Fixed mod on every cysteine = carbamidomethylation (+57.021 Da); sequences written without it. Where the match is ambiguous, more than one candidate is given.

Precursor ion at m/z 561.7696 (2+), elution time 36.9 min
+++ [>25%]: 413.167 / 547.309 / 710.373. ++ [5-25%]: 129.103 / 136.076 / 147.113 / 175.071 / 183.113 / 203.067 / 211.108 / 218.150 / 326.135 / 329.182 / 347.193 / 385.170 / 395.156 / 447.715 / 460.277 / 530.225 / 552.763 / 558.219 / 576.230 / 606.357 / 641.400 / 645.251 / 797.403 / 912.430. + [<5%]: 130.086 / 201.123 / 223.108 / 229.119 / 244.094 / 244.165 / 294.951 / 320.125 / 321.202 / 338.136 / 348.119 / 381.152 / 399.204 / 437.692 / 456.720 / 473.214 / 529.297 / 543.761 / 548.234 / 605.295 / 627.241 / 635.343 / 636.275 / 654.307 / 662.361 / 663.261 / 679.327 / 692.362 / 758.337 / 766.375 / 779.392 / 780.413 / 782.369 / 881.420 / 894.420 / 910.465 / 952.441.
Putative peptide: (-17.03)-QVDSYSLEAK
Reliability: almost certain
Precursor mass error: +0.5 ppm
Intensity explained: 85%
Bond coverage: 8 of 9
Protein match: Echinoderm microtubule-associated protein-like 1 (EML1, O00423)
Precursor neutral mass: 1121.525 Da
Residues the ladder does not order: Q1-V2
Ion assignments: 129.10 [y1-H2O]; 130.09 [y1-NH3]; 136.08 [Imm-Y]; 147.11 [y1]; 175.07 [internal DS-CO]; 183.11 [a2]; 201.12 [y2-NH3]; 203.07 [internal DS]; 211.11 [b2]; 218.15 [y2]; 320.13 [internal SYS-H2O]; 326.14 [b3]; 329.18 [y3-H2O]; 338.14 [internal SYS]; 347.19 [y3]; 385.17 [a4]; 395.16 [b4-H2O]; 399.20 [y7²⁺]; 413.17 [b4]; 447.72 [y8-H2O²⁺]; 456.72 [y8²⁺]; 460.28 [y4]; 529.30 [y5-H2O]; 547.31 [y5]; 548.23 [a5]; 552.76 [parent-H2O²⁺]; 558.22 [b5-H2O]; 576.23 [b5]; 645.25 [b6-H2O]; 663.26 [b6]; 692.36 [y6-H2O]; 710.37 [y6]; 758.34 [b7-H2O]; 779.39 [y7-H2O]; 797.40 [y7]; 894.42 [y8-H2O]; 912.43 [y8]

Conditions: Sample: Homo sapiens. Fragmented using HCD.